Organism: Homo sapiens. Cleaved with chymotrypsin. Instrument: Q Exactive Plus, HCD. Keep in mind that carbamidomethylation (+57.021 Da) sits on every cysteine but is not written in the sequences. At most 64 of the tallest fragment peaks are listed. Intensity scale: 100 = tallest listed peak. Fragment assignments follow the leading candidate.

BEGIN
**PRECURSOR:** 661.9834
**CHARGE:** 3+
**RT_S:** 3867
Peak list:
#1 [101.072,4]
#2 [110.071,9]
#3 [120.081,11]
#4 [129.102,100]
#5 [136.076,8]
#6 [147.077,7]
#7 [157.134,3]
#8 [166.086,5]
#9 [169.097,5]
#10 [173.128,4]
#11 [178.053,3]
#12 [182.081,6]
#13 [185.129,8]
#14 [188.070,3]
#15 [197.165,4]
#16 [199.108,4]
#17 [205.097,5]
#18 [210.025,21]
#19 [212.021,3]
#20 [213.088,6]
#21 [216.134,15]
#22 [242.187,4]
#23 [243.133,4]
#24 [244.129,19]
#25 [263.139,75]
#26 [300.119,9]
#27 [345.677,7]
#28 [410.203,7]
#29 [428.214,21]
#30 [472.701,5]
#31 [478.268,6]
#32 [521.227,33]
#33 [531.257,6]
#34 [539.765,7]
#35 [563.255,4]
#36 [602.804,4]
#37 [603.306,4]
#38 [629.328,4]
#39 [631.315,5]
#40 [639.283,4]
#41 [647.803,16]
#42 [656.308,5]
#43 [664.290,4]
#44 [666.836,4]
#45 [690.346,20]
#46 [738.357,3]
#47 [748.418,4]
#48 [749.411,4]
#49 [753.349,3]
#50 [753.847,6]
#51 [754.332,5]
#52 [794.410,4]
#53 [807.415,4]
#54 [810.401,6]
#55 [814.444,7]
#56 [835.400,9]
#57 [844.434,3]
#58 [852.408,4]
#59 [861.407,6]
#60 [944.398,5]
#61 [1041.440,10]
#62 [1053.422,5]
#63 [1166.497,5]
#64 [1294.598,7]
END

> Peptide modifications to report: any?
No modification to report.

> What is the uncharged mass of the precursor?
1982.928 Da. Working: subtract the proton mass 1.00728 from the m/z, then multiply by 3.

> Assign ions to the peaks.
166.086	y(1)+ +F
263.139	y(2)+ +P
478.268	y(4)+ +SK
690.346	y(6)+ +PD
345.677	y(6)++
242.187	b(2)+ +KL
631.315	b(5)+ +EEM
835.400	b(7)+ +GF
539.765	b(9)++ +KD
1294.598	b(11)+ +TD
647.803	b(11)++
753.847	b(13)++ +PD
861.407	b(15)++ +SK
531.257	b(9)-NH3++
639.283	b(11)-NH3++
852.408	b(15)-H2O++
656.308	prec-NH3+++
300.119	internal PDS
428.214	internal PDSK
120.081	Imm-F

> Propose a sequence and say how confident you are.
KLEEMGFKDTDPDSKPF (prob. 0.99)

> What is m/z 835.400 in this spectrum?
The peak at m/z 835.400 is b(7)+: the first 7 residues (KLEEMGF), charge 1+.

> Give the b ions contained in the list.
b2, b5, b7, b9, b11, b13 and b15.

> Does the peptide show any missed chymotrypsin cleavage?
2 found, after L2 and F7.

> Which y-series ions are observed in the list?
y1, y2, y4 and y6.